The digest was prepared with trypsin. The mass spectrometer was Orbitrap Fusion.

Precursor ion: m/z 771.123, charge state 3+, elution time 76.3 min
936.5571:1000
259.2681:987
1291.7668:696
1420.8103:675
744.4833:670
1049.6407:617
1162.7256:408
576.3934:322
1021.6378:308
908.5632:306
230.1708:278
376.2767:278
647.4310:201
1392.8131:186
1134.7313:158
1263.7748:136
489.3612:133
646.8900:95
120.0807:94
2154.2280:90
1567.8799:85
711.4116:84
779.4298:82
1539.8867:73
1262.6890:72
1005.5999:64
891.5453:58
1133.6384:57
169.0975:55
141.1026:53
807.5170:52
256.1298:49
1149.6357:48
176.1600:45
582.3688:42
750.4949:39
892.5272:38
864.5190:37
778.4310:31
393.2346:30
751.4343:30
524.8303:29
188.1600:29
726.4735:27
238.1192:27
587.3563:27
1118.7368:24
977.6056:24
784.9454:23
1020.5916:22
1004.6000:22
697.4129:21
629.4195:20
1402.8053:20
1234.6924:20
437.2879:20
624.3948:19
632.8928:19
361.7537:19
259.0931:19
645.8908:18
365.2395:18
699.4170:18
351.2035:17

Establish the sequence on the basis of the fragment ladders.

The precursor appears at m/z 771.123 with charge 3+; its neutral mass is 2310.347 Da.

From the C-terminus, the y series, with water plus one proton (19.018) as its origin:
y1 376.2767: +357.2589 = K(+229.16)
y2 489.3612: +113.0845 = L/I
y3 576.3934: +87.0322 = S
y4 647.4310: +71.0376 = A
y5 744.4833: +97.0523 = P
y6 891.5453: +147.0620 = F
y7 1020.5916: +129.0463 = E
y8 1149.6357: +129.0441 = E
The gap from the last y ion to the whole peptide (MH+) is 1161.72, which corresponds to a stretch of undetermined residues

Take a proton (1.007) as the start and read the b series from the N-terminus:
b1 393.2346: +392.2273 = Y with the terminal +229.16
b2 750.4949: +357.2603 = K(+229.16)
b3 807.5170: +57.0221 = G
b4 936.5571: +129.0401 = E
b5 1049.6407: +113.0836 = L/I
b6 1162.7256: +113.0849 = L/I
b7 1291.7668: +129.0412 = E
b8 1420.8103: +129.0435 = E
b9 1567.8799: +147.0696 = F

[+229.1629]-YK[+229.1629]GEIIEEFPASLK[+229.1629] matches; calculated mass 2310.344 Da. The masses do not tell L from I, so that choice is not read from the ladders.

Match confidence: very high, 99%
Identified fragments: 120.0807 imm(F); 141.1026 internal-PA-CO; 169.0975 internal-PA; 230.1708 cleaved tag; 238.1192 internal-PAS-H2O; 256.1298 internal-PAS; 259.0931 internal-EE; 365.2395 a1; 376.2767 y1; 393.2346 b1; 489.3612 y2; 576.3934 y3; 629.4195 y4-H2O; 647.4310 y4; 726.4735 y5-H2O; 744.4833 y5; 750.4949 b2; 807.5170 b3; 891.5453 y6; 908.5632 a4; 936.5571 b4; 1020.5916 y7; 1049.6407 b5; 1134.7313 a6; 1149.6357 y8; 1162.7256 b6; 1263.7748 a7; 1291.7668 b7; 1392.8131 a8; 1402.8053 b8-H2O; 1420.8103 b8; 1539.8867 a9; 1567.8799 b9